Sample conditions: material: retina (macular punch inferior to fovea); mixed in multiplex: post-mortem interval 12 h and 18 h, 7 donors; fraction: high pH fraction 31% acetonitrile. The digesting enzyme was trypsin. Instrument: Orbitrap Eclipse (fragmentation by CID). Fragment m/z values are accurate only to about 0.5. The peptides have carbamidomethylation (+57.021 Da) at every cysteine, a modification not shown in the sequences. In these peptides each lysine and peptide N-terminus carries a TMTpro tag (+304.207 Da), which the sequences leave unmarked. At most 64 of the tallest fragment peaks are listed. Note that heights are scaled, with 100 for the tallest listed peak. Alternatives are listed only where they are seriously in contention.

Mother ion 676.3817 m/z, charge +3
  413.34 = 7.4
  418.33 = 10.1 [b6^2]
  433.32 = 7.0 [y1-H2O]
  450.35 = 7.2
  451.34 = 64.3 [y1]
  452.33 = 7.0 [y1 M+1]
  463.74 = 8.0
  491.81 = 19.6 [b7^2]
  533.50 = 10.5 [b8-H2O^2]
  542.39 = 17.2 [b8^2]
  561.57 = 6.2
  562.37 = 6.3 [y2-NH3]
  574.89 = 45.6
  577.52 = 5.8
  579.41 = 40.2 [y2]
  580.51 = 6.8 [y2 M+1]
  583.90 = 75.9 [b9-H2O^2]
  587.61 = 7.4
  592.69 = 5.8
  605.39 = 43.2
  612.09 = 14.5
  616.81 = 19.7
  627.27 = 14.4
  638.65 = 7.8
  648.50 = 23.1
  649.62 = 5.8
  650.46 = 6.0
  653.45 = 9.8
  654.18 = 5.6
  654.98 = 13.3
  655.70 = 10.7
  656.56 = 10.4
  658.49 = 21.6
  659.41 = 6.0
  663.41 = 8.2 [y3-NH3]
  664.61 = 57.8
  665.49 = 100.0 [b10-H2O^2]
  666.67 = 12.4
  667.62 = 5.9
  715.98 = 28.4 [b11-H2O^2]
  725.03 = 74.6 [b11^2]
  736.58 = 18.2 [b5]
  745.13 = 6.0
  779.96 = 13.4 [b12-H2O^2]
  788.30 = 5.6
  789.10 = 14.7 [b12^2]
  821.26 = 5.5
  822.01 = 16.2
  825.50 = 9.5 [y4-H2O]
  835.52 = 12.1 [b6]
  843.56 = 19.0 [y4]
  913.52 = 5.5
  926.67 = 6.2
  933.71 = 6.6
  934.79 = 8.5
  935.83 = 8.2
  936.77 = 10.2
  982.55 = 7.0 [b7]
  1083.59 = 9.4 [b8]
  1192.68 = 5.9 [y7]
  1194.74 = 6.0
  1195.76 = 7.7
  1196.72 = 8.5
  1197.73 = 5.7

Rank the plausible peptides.
SSASVVFTTYTQK
Match confidence: confident

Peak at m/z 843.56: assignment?
The peak at m/z 843.56 is assigned to y4, which represents the last 4 residues (YTQK), charge 1+.

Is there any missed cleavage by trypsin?
None.

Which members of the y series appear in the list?
y1, y2, y4 and y7.

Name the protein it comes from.
Golgi to ER traffic protein 4 homolog (GET4, Q7L5D6), residues 210 to 222.